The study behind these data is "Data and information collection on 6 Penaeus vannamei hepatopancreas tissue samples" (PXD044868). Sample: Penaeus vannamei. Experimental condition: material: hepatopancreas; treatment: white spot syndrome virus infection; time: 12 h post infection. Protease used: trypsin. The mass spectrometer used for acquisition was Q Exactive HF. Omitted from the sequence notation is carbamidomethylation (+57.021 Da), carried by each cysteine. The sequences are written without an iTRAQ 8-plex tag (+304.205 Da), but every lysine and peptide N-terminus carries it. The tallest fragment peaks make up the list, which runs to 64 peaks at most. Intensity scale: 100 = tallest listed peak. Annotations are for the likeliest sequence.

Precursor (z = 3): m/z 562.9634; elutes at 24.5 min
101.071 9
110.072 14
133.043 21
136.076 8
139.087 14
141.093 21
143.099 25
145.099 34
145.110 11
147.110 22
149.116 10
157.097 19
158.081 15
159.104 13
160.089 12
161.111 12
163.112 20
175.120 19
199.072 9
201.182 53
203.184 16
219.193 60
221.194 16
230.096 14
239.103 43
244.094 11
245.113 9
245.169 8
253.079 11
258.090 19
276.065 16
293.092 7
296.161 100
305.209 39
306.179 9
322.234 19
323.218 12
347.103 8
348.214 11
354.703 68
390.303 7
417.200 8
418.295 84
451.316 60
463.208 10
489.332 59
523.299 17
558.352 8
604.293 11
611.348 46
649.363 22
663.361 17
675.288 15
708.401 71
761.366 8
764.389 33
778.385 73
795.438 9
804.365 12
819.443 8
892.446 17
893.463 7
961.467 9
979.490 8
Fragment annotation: y1 451.316 | y2 611.348 | y2++ 306.179 | y3 708.401 | y3++ 354.703 | y4 795.438 | b1 418.295 | b2 489.332 | b3 649.363 | b4 764.389 | b5 892.446 | b6-H2O 961.467 | a1 390.303 | int. ACD 347.103 | Q immonium 101.071 | C(cam) immonium 133.043 | tag ion 305.209
Candidate sequences:
- LACDQSPCK, probability 99%
PTMs: only the fixed ones
Theoretical neutral mass: 1685.8690 Da
Precursor error: -0.4 ppm
Explained intensity: 39%
Backbone bonds with an ion: 8 of 8
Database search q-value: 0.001
Measured neutral mass: 1685.868 Da